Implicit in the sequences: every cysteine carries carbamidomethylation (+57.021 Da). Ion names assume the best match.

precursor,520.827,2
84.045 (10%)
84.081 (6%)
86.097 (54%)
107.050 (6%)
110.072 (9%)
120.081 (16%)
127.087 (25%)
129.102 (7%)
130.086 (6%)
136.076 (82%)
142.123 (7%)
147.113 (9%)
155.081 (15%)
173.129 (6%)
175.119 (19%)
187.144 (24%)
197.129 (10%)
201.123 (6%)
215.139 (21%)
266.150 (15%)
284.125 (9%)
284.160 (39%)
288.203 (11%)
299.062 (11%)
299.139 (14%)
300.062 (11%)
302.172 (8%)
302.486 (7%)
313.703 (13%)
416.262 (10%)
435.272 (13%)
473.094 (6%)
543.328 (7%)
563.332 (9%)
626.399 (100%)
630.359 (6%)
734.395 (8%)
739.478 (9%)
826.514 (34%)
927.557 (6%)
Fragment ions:
ion	m/z
y1 +R	175.119
y2 +L	288.203
y4 +GA	416.262
y6 +PL	626.399
y6++	313.703
y7 +L	739.478
y8 +S	826.514
y9 +T	927.557
b2 +LT	215.139
b3 +S	302.172
b2-H2O	197.129
b3-H2O	284.160
a2	187.144
int. SL-CO	173.129
int. SL	201.123
immonium L/I	86.097
Peptide: LTSLPLGALR (99%)
Modifications: none; Formula: C47H85N13O13; Theoretical neutral mass: 1039.6390 Da; Share of listed intensity explained: 54%; Cleavages seen: 7 of 9; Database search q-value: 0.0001; Measured neutral mass: 1039.639 Da; Residues whose order the peaks leave open: P5-L6, G7-A8

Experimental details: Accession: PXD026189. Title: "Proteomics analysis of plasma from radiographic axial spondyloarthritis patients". The sample was taken from Homo sapiens. The sample: material: depleted plasma; time: baseline; treatment: none (pre-treatment); clinical group: axial spondyloarthritis, non-responder. Proteins were proteolysed with trypsin. Acquisition instrument: Q Exactive HF.